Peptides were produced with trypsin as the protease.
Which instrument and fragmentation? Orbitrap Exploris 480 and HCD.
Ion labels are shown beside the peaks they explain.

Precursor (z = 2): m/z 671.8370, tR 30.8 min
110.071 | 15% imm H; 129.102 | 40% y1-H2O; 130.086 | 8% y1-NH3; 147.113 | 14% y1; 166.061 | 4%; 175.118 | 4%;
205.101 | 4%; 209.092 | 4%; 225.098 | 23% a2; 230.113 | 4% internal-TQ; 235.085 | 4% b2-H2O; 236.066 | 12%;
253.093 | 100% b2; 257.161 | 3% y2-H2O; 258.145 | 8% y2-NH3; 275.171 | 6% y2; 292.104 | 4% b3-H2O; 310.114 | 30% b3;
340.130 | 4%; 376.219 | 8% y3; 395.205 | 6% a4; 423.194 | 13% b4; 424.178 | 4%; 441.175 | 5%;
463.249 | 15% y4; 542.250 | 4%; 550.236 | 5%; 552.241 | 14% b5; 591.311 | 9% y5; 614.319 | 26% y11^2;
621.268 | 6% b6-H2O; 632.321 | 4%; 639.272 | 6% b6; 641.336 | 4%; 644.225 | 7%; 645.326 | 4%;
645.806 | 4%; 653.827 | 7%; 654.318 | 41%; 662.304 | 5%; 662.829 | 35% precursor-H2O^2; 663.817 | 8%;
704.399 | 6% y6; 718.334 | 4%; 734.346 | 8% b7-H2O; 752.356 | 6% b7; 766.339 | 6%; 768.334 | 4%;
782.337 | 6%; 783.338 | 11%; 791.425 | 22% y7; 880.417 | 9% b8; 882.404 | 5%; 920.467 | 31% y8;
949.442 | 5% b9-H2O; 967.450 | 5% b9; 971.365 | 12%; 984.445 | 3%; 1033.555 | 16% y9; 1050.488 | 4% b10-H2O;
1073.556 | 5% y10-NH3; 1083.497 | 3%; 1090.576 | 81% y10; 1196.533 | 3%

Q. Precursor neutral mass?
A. M = (m/z − 1.00728) × 2 = 1341.659 Da.

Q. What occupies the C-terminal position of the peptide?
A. K, that is, lysine.

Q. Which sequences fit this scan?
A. DHGLESLQSTQK (near certain)

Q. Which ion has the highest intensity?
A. m/z 253.093 is due to b2, that is, the first 2 residues (DH), charge 1+.

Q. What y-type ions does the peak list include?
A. y1, y2, y3, y4, y5, y6, y7, y8, y9, y10 and y11.

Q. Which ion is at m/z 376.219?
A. It is y3 at m/z 376.219: the last 3 residues (TQK), charge 1+.

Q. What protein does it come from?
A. Hermansky-Pudlak syndrome 5 protein homolog (Saa4, Q7TMC3), residues 796 to 807.